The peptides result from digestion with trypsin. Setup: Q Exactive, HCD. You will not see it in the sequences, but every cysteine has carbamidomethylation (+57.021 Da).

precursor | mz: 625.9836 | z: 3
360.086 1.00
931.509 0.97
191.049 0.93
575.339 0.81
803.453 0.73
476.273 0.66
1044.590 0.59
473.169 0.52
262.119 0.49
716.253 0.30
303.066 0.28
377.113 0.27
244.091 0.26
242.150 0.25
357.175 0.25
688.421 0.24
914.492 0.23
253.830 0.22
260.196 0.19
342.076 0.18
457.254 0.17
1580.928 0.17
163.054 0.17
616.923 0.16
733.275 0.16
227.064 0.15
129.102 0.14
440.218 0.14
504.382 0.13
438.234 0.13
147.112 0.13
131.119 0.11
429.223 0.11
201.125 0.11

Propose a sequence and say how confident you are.
[Carbamyl]-M[Oxidation]EGLQDVIQDIVSEIK 0.85

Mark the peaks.
147.112: y1 +K
260.196: y2 +I
476.273: y4 +SE
575.339: y5 +V
688.421: y6 +I
803.453: y7 +D
931.509: y8 +Q
1044.590: y9 +I
191.049: b1 +[Carbamyl]-M[Oxidation]
377.113: b3 +EG
733.275: b6 +LQD
129.102: y1-H2O
914.492: y8-NH3
457.254: y8-H2O++
716.253: b6-NH3
163.054: a1
242.150: int. LQ
244.091: int. QD
357.175: int. LQD

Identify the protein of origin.
Vitellogenin (NEMVEDRAFT_v1g205229, A7S177), residues 768 to 783.

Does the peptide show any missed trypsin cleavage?
Missed cleavages: none.